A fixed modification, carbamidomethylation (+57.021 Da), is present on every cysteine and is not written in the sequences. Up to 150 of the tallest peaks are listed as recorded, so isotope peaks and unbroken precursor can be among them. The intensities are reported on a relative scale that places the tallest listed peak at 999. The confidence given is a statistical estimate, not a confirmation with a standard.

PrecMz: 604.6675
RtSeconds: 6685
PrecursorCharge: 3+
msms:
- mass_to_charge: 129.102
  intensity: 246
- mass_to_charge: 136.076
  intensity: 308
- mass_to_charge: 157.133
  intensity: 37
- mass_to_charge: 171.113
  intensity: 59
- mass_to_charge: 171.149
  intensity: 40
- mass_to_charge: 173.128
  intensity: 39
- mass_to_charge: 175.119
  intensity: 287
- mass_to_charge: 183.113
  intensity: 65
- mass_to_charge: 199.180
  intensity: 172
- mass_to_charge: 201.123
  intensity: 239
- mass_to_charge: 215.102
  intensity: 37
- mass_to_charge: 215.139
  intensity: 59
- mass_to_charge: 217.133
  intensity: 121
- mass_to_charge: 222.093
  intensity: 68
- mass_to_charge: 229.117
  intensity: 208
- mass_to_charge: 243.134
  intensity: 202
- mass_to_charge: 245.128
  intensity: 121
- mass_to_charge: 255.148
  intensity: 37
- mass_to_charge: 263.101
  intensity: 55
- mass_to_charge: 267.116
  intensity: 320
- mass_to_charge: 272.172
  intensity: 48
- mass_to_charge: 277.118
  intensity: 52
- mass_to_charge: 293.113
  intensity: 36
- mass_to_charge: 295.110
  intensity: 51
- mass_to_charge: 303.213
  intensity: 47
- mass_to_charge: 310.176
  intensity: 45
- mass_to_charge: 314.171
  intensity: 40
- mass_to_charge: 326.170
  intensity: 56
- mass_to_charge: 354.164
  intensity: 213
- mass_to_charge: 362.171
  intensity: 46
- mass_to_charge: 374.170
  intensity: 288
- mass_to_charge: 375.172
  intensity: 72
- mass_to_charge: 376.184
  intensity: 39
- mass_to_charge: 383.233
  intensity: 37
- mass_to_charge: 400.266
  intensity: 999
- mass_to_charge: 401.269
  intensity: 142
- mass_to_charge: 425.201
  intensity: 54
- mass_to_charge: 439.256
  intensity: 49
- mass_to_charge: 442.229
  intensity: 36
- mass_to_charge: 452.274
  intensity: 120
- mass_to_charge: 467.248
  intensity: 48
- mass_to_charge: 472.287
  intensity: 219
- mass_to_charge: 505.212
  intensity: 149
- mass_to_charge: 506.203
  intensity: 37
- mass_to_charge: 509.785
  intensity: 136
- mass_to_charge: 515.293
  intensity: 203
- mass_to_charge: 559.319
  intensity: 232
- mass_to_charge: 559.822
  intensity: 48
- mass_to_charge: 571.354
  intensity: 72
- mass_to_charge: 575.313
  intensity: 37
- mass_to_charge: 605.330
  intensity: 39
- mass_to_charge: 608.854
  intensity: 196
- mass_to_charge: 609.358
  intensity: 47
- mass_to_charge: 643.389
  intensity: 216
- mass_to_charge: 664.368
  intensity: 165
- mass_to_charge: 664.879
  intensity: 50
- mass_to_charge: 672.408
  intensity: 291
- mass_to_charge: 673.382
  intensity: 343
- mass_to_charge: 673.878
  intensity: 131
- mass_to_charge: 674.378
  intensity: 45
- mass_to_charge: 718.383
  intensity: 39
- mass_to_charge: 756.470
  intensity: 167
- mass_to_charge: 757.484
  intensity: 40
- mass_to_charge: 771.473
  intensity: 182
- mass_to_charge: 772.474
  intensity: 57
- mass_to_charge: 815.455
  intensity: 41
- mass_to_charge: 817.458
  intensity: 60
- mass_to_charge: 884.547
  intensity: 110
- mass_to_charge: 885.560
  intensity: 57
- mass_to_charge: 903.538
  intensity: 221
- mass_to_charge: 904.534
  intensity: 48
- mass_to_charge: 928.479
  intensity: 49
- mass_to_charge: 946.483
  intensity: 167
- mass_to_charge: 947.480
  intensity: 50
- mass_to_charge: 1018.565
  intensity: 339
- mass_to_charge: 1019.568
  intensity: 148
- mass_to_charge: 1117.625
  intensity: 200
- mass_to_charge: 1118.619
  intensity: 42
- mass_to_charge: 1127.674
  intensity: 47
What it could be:
- [-17.0265]-QELIEVVDFLKDPKR 99%
Chemical formula: C83H134N20O25
Calculated monoisotopic mass: 1810.9829 Da
Precursor error: -1.2 ppm
Protein match: ATP-dependent zinc metalloprotease FtsH (ftsH, A0AAX1K1F0)
Position in protein: 196-210
Precursor neutral mass: 1810.981 Da
Residues whose order the peaks leave open: Q1-L3
Identified fragments: 175.119 = y1, 303.213 = y2, 400.266 = y3, 515.293 = y4, 643.389 = y5, 756.470 = y6, 903.538 = y7, 452.274 = y7^2, 1018.565 = y8, 509.785 = y8^2, 1117.625 = y9, 559.319 = y9^2, 608.854 = y10^2, 673.382 = y11^2, 354.164 = b3, 467.248 = b4, 664.368 = y11-H2O^2, 326.170 = a3, 439.256 = a4, 201.123 = internal EV-CO, 215.102 = internal VD, 215.139 = internal EL-CO, 229.117 = internal EV, 243.134 = internal EL, 263.101 = internal DF, 314.171 = internal VVD, 362.171 = internal VDF, 376.184 = internal DFL, 401.269 = y3 M+1, 559.822 = y9^2 M+1, 609.358 = y10^2 M+1, 673.878 = y11^2 M+1, 674.378 = y11^2 M+2, 904.534 = y7 M+1, 1019.568 = y8 M+1, 1118.619 = y9 M+1
Probably mixed in: MYEFLDKLVTVSLPR, 3+, precursor 604.33. Ions: 272.172 = y2, 295.110 = b2, 472.287 = y4, 571.354 = y5, 771.473 = y7, 1127.674 = y10

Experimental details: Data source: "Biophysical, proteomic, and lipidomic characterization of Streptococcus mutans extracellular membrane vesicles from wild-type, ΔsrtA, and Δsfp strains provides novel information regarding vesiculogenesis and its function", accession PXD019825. The analysed material came from Streptococcus mutans serotype C. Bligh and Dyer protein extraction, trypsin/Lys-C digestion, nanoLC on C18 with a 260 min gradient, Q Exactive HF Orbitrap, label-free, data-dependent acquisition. The proteins were cleaved with trypsin. Acquired on Q Exactive HF.